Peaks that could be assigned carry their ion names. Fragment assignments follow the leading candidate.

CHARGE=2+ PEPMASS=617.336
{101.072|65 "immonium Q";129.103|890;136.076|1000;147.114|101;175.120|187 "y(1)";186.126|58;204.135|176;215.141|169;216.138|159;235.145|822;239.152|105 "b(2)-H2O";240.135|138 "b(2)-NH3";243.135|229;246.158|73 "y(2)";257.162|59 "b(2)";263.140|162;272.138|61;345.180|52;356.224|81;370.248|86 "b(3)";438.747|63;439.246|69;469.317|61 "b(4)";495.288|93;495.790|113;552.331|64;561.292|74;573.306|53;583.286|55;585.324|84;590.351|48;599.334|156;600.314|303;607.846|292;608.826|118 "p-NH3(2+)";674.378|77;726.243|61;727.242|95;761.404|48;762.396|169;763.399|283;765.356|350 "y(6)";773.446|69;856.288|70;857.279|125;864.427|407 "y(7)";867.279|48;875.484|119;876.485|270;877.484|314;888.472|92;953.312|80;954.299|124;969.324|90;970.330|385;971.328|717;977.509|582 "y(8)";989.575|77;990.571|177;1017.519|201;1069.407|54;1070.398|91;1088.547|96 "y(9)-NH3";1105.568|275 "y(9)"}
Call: KQIVFNEEAR, 99%
Modifications: none
Molecular formula: C54H88N16O17
Theoretical neutral mass: 1232.6513 Da
Protein: Chaperonin GroEL (groEL, A0A8S0XW11)
Protein positions: 3-12
Organism: Acididesulfobacillus acetoxydans
Specificity: one end was not made by the enzyme

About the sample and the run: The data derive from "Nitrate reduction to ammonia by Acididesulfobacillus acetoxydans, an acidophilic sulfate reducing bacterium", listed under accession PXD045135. The sample originates from Acididesulfobacillus acetoxydans. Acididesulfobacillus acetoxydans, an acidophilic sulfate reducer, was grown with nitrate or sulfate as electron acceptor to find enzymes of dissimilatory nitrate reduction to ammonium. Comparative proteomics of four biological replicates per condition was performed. Recorded for this sample: strain: DSM 29876; material: cells; medium: anoxic basal medium with glycerol and yeast extract; time: mid-exponential phase; treatment: sulfate as electron acceptor (20 mM sulfate). For digestion, trypsin was used. MS/MS on Orbitrap Exploris 480, fragmentation by HCD.